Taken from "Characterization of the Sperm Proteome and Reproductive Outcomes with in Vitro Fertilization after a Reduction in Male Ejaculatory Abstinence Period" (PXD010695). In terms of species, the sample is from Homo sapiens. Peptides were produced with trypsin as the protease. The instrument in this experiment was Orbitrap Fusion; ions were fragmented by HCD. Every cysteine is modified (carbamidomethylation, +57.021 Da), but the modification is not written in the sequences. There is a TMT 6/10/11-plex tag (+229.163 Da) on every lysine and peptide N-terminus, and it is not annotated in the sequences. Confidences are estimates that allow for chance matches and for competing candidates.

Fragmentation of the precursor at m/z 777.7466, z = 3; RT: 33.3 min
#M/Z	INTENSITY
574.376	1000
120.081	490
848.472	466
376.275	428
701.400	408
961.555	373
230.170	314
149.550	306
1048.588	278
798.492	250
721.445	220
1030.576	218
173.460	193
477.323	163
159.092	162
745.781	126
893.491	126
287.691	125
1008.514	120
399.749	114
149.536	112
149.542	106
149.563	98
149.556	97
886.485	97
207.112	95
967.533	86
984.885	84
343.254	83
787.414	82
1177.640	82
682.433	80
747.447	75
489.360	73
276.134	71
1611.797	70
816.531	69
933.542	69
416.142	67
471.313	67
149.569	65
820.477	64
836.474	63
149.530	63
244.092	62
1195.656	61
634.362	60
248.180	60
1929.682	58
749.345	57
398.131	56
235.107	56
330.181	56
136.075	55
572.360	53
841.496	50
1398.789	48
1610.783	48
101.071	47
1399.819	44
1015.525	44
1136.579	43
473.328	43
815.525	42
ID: LQTEFLSFQDGDFPTK (secure, 99%)
Chemical formula: C102[13C]8H165N21[15N]2O32
Theoretical neutral mass: 2330.2200 Da
Precursor error: -0.9 ppm
Intensity explained: 65%
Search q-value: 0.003
Organism: Homo sapiens
Observed mass: 2330.218 Da
Order taken from the database: none
Annotation:
m/z 101.071: imm. Q
m/z 120.081: imm. F
m/z 207.112: int(SF-CO)
m/z 230.170: tag ion
m/z 235.107: int(SF)
m/z 244.092: int(QD)
m/z 276.134: int(FQ)
m/z 287.691: y3++
m/z 343.254: b1
m/z 376.275: y1
m/z 416.142: int(QDGD)
m/z 471.313: b2
m/z 477.323: y2
m/z 572.360: b3
m/z 574.376: y3
m/z 701.400: b4
m/z 721.445: y4
m/z 820.477: a5
m/z 836.474: y5
m/z 848.472: b5
m/z 893.491: y6
m/z 961.555: b6
m/z 1008.514: y7
m/z 1030.576: b7-H2O
m/z 1048.588: b7
m/z 1136.579: y8
m/z 1177.640: b8-H2O
m/z 1195.656: b8
m/z 1610.783: b12
m/z 1611.797: b12 iso1